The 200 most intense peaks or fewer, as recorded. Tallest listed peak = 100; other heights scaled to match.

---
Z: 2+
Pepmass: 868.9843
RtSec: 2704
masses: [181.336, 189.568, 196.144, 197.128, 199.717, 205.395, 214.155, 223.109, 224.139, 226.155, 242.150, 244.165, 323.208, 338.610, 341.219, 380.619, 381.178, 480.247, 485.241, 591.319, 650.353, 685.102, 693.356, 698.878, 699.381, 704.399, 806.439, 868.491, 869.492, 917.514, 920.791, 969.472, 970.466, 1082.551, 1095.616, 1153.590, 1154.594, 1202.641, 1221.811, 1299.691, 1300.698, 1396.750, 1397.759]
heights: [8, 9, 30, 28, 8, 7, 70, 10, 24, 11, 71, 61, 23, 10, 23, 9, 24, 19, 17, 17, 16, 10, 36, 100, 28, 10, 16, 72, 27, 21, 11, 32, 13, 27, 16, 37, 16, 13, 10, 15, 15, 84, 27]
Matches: {"QIVPPADVNVIM[+31.9898]IAPK": "probable, 90%"}
Chemical formula: C78H133N19O23S; Calculated mass: 1735.9542 Da; Bonds covered: 8 of 15; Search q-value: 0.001; Source protein: Ketol-acid reductoisomerase (NADP(+)) (ilvC, Q8KER7); Organism: Chlorobaculum tepidum; Order taken from the database: Q1-I2, A6-V8, N9-V10, M12-A14, P15-K16
Fragment annotation:
  244.165 y2
  591.319 y5
  704.399 y6
  917.514 y8
  1202.641 y11
  1299.691 y12
  650.353 y12^2
  1396.750 y13
  698.878 y13^2
  242.150 b2
  341.219 b3
  226.155 y2-18
  224.139 b2-18
  323.208 b3-18
  214.155 a2
  197.128 int(VP)
  381.178 int(PPAD)
  480.247 int(PPADV)
  699.381 y13^2 13C
  1300.698 y12 13C
  1397.759 y13 13C

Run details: organism=Chlorobaculum tepidum TLS. The sample: material: extracellular sulfur globules; time: 20 hours post incubation. The peptides come from proteins digested with trypsin. The experiment used HCD for fragmentation.